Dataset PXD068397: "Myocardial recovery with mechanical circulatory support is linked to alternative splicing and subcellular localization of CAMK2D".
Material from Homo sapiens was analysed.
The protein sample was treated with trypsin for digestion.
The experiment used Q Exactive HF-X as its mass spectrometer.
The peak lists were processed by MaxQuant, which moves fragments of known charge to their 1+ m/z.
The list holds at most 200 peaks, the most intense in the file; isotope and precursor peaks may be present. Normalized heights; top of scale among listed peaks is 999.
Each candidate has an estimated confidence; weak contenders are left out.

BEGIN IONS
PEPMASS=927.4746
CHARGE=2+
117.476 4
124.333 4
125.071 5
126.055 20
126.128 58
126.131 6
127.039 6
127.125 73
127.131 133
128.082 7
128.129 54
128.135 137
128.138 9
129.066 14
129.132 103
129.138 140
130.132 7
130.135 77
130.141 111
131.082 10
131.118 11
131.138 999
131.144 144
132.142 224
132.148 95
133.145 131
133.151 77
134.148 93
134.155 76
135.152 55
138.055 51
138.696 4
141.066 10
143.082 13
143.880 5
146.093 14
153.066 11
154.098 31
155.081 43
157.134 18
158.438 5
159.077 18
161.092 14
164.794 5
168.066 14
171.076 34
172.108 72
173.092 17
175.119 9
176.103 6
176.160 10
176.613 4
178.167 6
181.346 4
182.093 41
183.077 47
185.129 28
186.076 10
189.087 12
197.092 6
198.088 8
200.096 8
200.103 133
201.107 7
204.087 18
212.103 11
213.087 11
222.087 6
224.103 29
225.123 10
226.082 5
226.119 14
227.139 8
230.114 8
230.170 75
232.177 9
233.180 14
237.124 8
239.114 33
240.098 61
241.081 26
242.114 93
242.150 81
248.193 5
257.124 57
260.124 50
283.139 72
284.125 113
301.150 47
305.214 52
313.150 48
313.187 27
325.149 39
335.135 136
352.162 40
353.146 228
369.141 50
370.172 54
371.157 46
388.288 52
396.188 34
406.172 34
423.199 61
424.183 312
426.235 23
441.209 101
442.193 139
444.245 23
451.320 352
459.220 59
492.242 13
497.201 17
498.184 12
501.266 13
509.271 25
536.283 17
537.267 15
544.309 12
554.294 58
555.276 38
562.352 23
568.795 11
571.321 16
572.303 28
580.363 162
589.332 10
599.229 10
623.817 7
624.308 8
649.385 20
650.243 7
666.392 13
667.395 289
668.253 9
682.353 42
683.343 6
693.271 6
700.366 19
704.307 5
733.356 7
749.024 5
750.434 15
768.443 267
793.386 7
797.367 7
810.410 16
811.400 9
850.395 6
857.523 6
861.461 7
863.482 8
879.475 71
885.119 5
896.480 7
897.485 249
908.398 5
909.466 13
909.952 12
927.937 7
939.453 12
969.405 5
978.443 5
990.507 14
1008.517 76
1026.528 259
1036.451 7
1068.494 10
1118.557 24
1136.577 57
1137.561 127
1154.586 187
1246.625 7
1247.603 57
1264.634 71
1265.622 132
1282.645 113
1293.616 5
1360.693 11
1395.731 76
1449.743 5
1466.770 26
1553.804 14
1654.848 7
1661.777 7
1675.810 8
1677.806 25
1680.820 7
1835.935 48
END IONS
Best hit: QATSALQQEETSEK(tmtpro), confident
Modified residues: a TMTpro tag on K14
Molecular formula: C70[13C]7H129N19[15N]2O31
Precursor mass error: +0.4 ppm
Intensity explained: 76%
Bonds covered: 12 of 13
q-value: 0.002
Organism: Homo sapiens
Residues the ladder does not order: Q1-A2
Identified fragments:
451.320,y1
580.363,y2
667.395,y3
768.443,y4
897.485,y5
1026.528,y6
1154.586,y7
1282.645,y8
1395.731,y9
1466.770,y10
1553.804,y11
1654.848,y12
200.103,b2
301.150,b3
459.220,b5
572.303,b6
700.366,b7
562.352,y2-H2O
649.385,y3-H2O
750.434,y4-H2O
879.475,y5-H2O
1008.517,y6-H2O
1136.577,y7-H2O
1137.561,y7-NH3
568.795,y7-H2O++
1264.634,y8-H2O
1265.622,y8-NH3
1449.743,y10-NH3
182.093,b2-H2O
183.077,b2-NH3
283.139,b3-H2O
284.125,b3-NH3
370.172,b4-H2O
371.157,b4-NH3
441.209,b5-H2O
442.193,b5-NH3
554.294,b6-H2O
555.276,b6-NH3
682.353,b7-H2O
810.410,b8-H2O
811.400,b8-NH3
939.453,b9-H2O
1068.494,b10-H2O
172.108,a2
544.309,a6
131.082,int(SA-CO)
141.066,int(SA-H2O)
155.081,int(AT-H2O)
157.134,int(AL-CO)
159.077,int(SA)
161.092,int(TS-CO)
171.076,int(TS-H2O)
173.092,int(AT)
185.129,int(AL)
189.087,int(TS)
242.114,int(ATS-H2O)
242.150,int(LQ)
257.124,int(QQ)
260.124,int(ATS)
313.187,int(ALQ)
305.214,tag ion
126.128,reporter
126.131,reporter
127.125,reporter
127.131,reporter
128.129,reporter
128.135,reporter
128.138,reporter
129.132,reporter
129.138,reporter
130.132,reporter
130.135,reporter
130.141,reporter
131.138,reporter
131.144,reporter
132.142,reporter
132.148,reporter
133.145,reporter
133.151,reporter
134.148,reporter
134.155,reporter
135.152,reporter
201.107,b2 iso1